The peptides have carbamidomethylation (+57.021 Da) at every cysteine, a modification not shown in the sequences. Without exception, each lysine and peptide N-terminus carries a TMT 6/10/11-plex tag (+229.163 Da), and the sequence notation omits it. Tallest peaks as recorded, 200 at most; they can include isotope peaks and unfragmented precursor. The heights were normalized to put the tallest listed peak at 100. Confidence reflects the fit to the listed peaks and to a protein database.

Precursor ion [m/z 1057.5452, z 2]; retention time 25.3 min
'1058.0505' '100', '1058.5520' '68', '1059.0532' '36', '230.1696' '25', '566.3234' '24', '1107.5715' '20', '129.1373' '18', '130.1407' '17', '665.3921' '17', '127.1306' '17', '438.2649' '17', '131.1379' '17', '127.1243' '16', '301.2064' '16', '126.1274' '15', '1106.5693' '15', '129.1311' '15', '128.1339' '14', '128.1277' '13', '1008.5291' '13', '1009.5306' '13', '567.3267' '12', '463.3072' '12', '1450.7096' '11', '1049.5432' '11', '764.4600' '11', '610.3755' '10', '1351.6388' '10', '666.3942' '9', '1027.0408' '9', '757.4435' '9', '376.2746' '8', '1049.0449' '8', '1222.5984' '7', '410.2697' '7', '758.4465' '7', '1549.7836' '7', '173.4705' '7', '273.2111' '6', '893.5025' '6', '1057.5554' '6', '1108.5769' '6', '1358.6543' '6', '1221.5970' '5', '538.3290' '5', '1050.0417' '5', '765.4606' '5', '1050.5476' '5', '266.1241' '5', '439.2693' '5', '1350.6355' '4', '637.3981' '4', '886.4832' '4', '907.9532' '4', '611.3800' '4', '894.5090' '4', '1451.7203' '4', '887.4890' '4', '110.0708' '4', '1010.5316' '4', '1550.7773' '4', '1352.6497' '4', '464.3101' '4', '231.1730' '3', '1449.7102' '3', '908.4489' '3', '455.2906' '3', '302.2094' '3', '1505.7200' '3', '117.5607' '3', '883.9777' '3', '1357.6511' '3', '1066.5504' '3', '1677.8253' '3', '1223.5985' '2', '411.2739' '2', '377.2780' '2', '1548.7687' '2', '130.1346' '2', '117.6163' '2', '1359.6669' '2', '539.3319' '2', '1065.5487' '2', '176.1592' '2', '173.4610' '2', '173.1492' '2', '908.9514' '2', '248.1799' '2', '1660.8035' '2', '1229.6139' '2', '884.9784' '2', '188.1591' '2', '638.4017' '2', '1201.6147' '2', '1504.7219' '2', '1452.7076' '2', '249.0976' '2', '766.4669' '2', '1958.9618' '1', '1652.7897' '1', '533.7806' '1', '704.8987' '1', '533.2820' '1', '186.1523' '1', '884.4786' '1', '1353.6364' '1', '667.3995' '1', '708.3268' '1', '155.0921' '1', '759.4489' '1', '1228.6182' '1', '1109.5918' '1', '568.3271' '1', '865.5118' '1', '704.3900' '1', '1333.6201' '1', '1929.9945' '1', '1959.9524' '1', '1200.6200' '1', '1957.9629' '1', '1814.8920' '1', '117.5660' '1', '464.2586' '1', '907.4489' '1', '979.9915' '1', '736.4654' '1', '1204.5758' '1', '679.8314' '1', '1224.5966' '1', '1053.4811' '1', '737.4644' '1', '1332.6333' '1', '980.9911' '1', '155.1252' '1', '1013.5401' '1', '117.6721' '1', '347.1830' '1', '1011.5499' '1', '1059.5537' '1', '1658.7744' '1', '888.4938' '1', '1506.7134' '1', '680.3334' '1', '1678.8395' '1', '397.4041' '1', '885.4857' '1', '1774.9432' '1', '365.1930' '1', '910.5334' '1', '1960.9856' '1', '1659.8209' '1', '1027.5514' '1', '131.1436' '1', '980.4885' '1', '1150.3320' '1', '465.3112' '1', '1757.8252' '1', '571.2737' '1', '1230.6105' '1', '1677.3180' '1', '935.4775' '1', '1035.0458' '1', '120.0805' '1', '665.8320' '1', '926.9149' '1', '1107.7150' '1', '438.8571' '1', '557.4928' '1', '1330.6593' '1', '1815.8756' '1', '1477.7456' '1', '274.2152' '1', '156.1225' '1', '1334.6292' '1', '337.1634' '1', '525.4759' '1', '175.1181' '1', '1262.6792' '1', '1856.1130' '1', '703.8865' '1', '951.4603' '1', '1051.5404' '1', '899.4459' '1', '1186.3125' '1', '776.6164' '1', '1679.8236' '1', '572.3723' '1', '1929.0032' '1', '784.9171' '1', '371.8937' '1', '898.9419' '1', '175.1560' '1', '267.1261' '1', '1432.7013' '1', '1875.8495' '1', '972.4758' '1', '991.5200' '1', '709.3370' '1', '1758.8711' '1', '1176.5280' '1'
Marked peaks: 230.1696: tag ion | 566.3234: b3 | 1107.5715: y7 iso1 | 129.1373: reporter | 130.1407: reporter | 665.3921: b4 | 127.1306: reporter | 438.2649: b2 | 131.1379: reporter | 127.1243: reporter | 301.2064: b1 | 126.1274: reporter | 1106.5693: y7 | 129.1311: reporter | 128.1339: reporter | 128.1277: reporter | 1008.5291: b7 | 1009.5306: b7 iso1 | 567.3267: b3 iso1 | 463.3072: y2 | 1049.5432: parent-NH3++ iso1 | 764.4600: b5 | 610.3755: y3 | 666.3942: b4 iso1 | 757.4435: y4 | 376.2746: y1 | 1049.0449: parent-NH3++ | 1222.5984: y8 iso1 | 410.2697: a2 | 758.4465: y4 iso1 | 273.2111: a1 | 893.5025: b6 | 1057.5554: parent++ | 1108.5769: y7 iso2 | 1221.5970: y8 | 538.3290: a3 | 1050.0417: parent-NH3++ iso2 | 765.4606: b5 iso1 | 1050.5476: parent-NH3++ iso3 | 266.1241: int(HQ) | 439.2693: b2 iso1 | 1350.6355: y9 | 637.3981: a4 | 886.4832: y5 | 611.3800: y3 iso1 | 894.5090: b6 iso1 | 887.4890: y5 iso1 | 110.0708: imm H | 1010.5316: b7 iso2 | 464.3101: y2 iso1 | 231.1730: tag ion iso1 | 1449.7102: y10 | 302.2094: b1 iso1 | 1505.7200: b11 iso1 | 1357.6511: b10 | 1066.5504: b8 iso1 | 1223.5985: y8 iso2 | 411.2739: a2 iso1 | 377.2780: y1 iso1 | 1548.7687: y11 | 130.1346: reporter | 539.3319: a3 iso1 | 1065.5487: b8 | 1229.6139: b9 iso1 | 638.4017: a4 iso1 | 1201.6147: a9 iso1 | 1504.7219: b11 | 766.4669: b5 iso2 | 533.7806: b8++ iso1 | 533.2820: b8++ | 667.3995: b4 iso2 | 759.4489: y4 iso2 | 1228.6182: b9 | 568.3271: b3 iso2 | 865.5118: a6 | 1333.6201: y9-NH3 | 1200.6200: a9 | 464.2586: int(HQVV) | 907.4489: y13++ | 736.4654: a5 | 1204.5758: y8-NH3 | 1224.5966: y8 iso3 | 737.4644: a5 iso1 | 1332.6333: y9-H2O | 888.4938: y5 iso2 | 1506.7134: b11 iso2 | 365.1930: int(HQV) | 1659.8209: y12-NH3 | 131.1436: reporter | 465.3112: y2 iso2 | 1230.6105: b9 iso2 | 120.0805: imm F | 274.2152: a1 iso1 | 1334.6292: y9-NH3 iso1 | 899.4459: y13-NH3++ iso1 | 898.9419: y13-NH3++ | 267.1261: int(HQ) iso1
Top hit: AHQVVEDGYEFFSK
Conf.: 99%
PTMs: only the fixed ones | Elemental formula: C92[13C]8H146N20[15N]2O28 | Intensity explained: 61% | Bonds covered: 13 of 13 | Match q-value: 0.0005 | Precursor neutral mass: 2113.076 Da

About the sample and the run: The sample is from Thermochaetoides thermophila. Recorded for this sample: strain: CGMCC 3.17990; material: mycelium; medium: CCM medium; time: 3 days growth; temperature: 30, 50 and 55 °C mixed in one TMT set; fraction: 16. Digestion enzyme: trypsin. Instrument and fragmentation method: Q Exactive Plus, HCD.